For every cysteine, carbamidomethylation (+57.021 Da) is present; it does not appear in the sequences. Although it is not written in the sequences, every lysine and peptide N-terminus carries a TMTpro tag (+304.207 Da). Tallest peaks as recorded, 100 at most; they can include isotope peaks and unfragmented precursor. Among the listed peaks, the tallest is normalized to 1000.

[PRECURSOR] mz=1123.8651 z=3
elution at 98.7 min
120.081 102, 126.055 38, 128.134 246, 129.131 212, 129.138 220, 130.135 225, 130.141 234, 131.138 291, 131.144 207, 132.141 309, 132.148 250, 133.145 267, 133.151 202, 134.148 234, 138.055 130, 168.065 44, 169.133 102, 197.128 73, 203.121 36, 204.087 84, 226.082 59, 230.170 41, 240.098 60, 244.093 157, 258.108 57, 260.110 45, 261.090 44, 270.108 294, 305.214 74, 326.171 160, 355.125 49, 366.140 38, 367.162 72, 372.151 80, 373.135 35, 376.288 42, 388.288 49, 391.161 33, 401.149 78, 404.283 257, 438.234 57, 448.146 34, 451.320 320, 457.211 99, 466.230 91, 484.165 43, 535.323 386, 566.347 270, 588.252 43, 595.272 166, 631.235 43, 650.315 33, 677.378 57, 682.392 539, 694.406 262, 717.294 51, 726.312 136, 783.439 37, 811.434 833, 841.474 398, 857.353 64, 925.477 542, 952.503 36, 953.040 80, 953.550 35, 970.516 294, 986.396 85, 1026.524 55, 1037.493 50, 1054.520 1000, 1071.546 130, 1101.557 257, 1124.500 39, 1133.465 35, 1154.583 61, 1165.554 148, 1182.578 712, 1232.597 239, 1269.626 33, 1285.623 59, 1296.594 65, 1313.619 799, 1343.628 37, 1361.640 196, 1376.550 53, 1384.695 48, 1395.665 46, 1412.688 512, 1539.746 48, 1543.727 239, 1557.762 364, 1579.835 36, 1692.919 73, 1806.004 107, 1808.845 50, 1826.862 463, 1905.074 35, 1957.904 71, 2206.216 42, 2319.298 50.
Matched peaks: 451.320: y1 +K, 566.347: y2 +D, 694.406: y3 +Q, 841.474: y4 +F, 970.516: y5 +E, 1101.557: y6 +M, 1232.597: y7 +M, 1361.640: y8 +E, 1557.762: y10 +PV, 1826.862: y13 +PGD, 1957.904: y14 +M, 404.283: b1 +V, 535.323: b2 +M, 682.392: b3 +F, 811.434: b4 +E, 925.477: b5 +N, 1054.520: b6 +E, 1182.578: b7 +Q, 1313.619: b8 +M, 1412.688: b9 +V, 1543.727: b10 +M, 677.378: y3-NH3, 952.503: y5-H2O, 1343.628: y8-H2O, 1539.746: y10-H2O, 1808.845: y13-H2O, 1037.493: b6-NH3, 1165.554: b7-NH3, 1296.594: b8-NH3, 1395.665: b9-NH3, 376.288: a1, 783.439: a4, 1026.524: a6, 1154.583: a7, 1285.623: a8, 1384.695: a9, 169.133: int(PV-CO), 197.128: int(PV), 226.082: int(EN-H2O), 240.098: int(EQ-H2O), 244.093: int(EN), 258.108: int(EQ), 261.090: int(EM), 270.108: int(PGD), 326.171: int(PVE), 355.125: int(ENE-H2O), 367.162: int(PGDP), 372.151: int(NEQ), 373.135: int(ENE), 391.161: int(FEN), 401.149: int(MPGD), 457.211: int(PVEM), 466.230: int(PGDPV), 588.252: int(PVEMM), 595.272: int(PGDPVE), 717.294: int(PVEMME), 120.081: Imm-F, 305.214: intact tag, 128.134: tag reporter, 129.131: tag reporter, 129.138: tag reporter, 130.135: tag reporter, 130.141: tag reporter, 131.138: tag reporter, 131.144: tag reporter, 132.141: tag reporter, 132.148: tag reporter, 133.145: tag reporter, 133.151: tag reporter, 134.148: tag reporter
Proposed peptide: VMFENEQMVMPGDPVEMMEFQDK
Est. probability: 0.99
Chemical formula: C134[13C]14H231N29[15N]4O45S5; Calculated monoisotopic mass: 3368.5756 Da; Precursor mass error: -0.6 ppm; Share of listed intensity explained: 89%; Cleavages seen: 19 of 22; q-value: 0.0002; Residues whose order the peaks leave open: P11-D13, P14-V15

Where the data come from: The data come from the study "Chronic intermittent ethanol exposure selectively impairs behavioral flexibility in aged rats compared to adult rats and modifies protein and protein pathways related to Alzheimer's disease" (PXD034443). Sample: Rattus norvegicus. Experimental condition: material: hippocampus; time: aged (70 weeks old at start); tmt mix: ethanol gavage and water gavage rats; fraction: 20. The peptides come from proteins digested with trypsin. For these measurements the instrument was Q Exactive HF.